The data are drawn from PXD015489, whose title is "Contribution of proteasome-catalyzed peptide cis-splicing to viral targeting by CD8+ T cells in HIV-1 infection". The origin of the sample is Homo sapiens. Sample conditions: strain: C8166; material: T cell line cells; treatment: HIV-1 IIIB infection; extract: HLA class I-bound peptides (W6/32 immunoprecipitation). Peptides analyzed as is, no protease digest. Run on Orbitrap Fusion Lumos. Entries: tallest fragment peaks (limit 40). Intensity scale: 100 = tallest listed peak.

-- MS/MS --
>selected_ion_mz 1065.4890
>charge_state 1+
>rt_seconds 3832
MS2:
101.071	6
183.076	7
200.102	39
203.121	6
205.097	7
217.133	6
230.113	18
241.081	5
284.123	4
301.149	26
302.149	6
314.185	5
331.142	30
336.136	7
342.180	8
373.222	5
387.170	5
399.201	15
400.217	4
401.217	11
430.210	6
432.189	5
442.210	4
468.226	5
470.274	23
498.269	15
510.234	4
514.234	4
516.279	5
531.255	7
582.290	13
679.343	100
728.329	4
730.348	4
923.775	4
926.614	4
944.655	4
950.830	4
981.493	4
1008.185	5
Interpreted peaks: 205.097 y1 +W; 336.136 y2 +M; 200.102 b2 +AQ; 331.142 b3 +M; 430.210 b4 +V; 531.255 b5 +T; 730.348 b7 +QA; 514.234 b5-NH3; 301.149 int. TQA; 400.217 int. VTQA; 432.189 int. TQAM; 101.071 immonium Q
Leading candidate: AQMVTQAMW - 99%
Molecular formula: C46H72N12O13S2; Monoisotopic mass: 1064.4783 Da; Bonds covered: 6 of 8; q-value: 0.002; From protein: U5 small nuclear ribonucleoprotein 200 kDa helicase (SNRNP200, O75643); Location: 1946-1954; Residues the ladder does not order: A1-Q2, Q6-A7